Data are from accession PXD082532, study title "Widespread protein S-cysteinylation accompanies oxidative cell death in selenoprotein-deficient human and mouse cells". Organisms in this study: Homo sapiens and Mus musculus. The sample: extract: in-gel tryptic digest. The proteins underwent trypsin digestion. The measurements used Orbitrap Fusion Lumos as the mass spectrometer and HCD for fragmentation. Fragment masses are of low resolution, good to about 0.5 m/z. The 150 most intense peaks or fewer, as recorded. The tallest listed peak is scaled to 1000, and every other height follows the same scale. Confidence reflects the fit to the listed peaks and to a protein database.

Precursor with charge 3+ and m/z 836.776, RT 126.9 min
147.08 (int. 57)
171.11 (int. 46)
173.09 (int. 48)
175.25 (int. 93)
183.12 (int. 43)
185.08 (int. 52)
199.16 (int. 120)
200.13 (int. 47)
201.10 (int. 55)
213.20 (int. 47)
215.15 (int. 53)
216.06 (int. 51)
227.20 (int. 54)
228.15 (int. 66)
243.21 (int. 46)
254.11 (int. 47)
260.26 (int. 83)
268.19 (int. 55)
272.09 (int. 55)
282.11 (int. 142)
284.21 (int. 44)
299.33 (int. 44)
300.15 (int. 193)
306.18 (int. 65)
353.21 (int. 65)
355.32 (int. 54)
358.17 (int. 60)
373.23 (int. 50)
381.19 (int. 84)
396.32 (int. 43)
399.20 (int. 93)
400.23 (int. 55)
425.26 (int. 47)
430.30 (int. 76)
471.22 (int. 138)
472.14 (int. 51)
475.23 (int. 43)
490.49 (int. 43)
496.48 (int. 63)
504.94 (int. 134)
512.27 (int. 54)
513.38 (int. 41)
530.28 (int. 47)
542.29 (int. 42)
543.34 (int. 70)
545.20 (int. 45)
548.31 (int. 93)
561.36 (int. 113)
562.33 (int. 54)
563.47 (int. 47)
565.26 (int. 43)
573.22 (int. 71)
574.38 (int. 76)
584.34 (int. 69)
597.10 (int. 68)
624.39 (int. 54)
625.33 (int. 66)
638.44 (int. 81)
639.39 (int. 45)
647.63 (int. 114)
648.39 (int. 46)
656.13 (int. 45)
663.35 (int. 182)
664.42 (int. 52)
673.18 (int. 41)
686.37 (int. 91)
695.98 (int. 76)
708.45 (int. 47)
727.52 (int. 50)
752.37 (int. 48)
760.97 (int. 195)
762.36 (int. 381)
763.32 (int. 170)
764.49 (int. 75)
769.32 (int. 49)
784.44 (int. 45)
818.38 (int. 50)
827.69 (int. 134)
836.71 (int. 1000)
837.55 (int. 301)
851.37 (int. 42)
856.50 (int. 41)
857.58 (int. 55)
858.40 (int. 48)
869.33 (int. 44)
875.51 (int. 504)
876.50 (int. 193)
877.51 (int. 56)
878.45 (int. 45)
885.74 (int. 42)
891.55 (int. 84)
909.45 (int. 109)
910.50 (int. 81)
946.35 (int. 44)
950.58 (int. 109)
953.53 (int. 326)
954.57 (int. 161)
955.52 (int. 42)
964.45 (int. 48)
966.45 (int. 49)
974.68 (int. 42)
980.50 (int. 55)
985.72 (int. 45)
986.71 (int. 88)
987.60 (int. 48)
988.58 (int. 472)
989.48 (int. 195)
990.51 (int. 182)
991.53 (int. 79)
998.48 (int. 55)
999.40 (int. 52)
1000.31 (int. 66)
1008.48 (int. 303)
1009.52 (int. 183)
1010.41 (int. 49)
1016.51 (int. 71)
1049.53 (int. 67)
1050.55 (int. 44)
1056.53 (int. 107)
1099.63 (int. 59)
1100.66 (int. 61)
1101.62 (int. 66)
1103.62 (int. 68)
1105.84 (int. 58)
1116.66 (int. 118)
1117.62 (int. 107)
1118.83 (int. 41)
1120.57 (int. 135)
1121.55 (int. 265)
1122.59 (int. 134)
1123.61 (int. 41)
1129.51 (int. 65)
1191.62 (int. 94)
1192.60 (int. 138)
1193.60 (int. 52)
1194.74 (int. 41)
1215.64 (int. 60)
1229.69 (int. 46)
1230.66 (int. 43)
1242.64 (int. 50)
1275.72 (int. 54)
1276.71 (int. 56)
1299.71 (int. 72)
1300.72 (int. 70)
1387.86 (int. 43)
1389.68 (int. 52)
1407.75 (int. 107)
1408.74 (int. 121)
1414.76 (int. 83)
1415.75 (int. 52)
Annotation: y7 (875.51), y8 (988.58), y6 (762.36), b8 or y17^2 (1008.48), b9 (1121.55), b13^2 (760.97), y8 M+1 (989.48), y7 M+1 (876.50), y5 (663.35), y6 M+1 (763.32), b10 (1192.60), b8^2 (504.94), b9 M+1 (1122.59), b7 (909.45), b12 (1407.75), y4 (548.31), b7 M+1 (910.50), b10^2 (597.10), y9 (1101.62), y2 (306.18), y10 (1215.64), a2 (215.15), b10 M+1 (1193.60), y5 M+1 (664.42), y4-H2O (530.28), b2 (243.21), b4-H2O (475.23), y12 (1387.86)
Top hit: Q(+0.98)LLHSC(+125.05)TVIATNILLVDEIMR
Probability correct: 90%
PTMs: deamidation on Q1 and N-ethylmaleimide on C6 | Monoisotopic mass: 2507.3128 Da | Explained intensity: 31% | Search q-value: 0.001 | Measured neutral mass: 2507.306 Da